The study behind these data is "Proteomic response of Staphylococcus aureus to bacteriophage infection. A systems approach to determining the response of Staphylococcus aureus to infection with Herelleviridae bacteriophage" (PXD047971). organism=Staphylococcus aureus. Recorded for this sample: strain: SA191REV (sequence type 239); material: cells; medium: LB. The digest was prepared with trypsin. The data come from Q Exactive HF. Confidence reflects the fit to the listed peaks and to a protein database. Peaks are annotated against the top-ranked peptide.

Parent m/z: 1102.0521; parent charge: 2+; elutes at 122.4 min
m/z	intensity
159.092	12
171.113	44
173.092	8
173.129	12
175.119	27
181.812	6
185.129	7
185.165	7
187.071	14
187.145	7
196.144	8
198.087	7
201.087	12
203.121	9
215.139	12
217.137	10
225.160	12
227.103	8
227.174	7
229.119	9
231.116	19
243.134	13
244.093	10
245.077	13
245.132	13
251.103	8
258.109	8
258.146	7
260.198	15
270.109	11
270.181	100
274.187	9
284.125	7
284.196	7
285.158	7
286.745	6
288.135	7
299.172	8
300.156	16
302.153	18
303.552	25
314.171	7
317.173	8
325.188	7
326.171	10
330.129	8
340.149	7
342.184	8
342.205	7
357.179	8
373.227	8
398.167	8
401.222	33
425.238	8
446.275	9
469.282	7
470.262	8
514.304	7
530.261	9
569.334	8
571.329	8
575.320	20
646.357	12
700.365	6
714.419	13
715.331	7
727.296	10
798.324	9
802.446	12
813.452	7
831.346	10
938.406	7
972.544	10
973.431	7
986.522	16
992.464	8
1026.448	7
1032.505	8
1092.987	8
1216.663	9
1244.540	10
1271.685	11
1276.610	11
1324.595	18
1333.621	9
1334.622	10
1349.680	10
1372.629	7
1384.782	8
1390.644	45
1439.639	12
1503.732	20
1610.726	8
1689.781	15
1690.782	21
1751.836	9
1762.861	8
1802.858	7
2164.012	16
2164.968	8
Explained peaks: 260.198 is y(2) | 446.275 is y(3) | 575.320 is y(4) | 646.357 is y(5) | 1276.610 is y(11) | 1333.621 is y(12) | 1390.644 is y(13) | 1503.732 is y(14) | 1689.781 is y(16) | 1802.858 is y(17) | 171.113 is b(2) | 270.181 is b(3) | 401.222 is b(4) | 514.304 is b(5) | 571.329 is b(6) | 700.365 is b(7) | 813.452 is b(8) | 1372.629 is y(13)-H2O | 373.227 is a(4) | 300.156 is int. IGE | 302.153 is int. MIG | 330.129 is int. AEE | 357.179 is int. GEIG | 159.092 is Imm-W | 1334.622 is y(12) iso1 | 1690.782 is y(16) iso1
Peptide: AVVMIGEIGGTAEEEAAEWIK (99%)
PTMs: none; Calculated monoisotopic mass: 2202.0878 Da; Share of listed intensity explained: 40%; Protein's organism: Staphylococcus aureus; Order not fixed by the main ion series: A1-V2, T11-A16, I20-K21